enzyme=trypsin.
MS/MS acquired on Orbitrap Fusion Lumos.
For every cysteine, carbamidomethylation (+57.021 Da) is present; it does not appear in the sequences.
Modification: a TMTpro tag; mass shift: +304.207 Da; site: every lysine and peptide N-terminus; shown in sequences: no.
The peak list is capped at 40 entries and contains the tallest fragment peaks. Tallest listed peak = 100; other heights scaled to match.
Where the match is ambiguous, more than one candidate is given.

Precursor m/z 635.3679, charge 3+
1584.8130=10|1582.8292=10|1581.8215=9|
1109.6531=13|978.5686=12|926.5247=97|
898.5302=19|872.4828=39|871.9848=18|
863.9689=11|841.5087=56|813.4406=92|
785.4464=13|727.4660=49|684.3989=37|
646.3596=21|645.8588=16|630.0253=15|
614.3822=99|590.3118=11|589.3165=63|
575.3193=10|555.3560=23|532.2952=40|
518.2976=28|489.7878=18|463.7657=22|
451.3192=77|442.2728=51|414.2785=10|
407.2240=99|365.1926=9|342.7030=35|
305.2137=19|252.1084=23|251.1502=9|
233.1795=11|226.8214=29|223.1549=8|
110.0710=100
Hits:
1) HLEELHNLYK (toss-up)
2) HIEELHNLYK (toss-up)
Precursor neutral mass: 1903.082 Da
Interpreted peaks for the leading candidate: 110.0710 is H immonium; 223.1549 is int. LH-CO; 251.1502 is int. LH; 252.1084 is int. HN; 305.2137 is cleaved tag; 342.7030 is b3 2+; 365.1926 is int. LHN; 407.2240 is b4 2+; 414.2785 is a1; 442.2728 is b1; 451.3192 is y1; 463.7657 is b5 2+; 489.7878 is y5 2+; 532.2952 is b6 2+; 555.3560 is b2; 589.3165 is b7 2+; 614.3822 is y2; 645.8588 is b8 2+; 646.3596 is b8 2+ M+1; 684.3989 is b3; 727.4660 is y3; 785.4464 is a4; 813.4406 is b4; 841.5087 is y4; 898.5302 is a5; 926.5247 is b5; 978.5686 is y5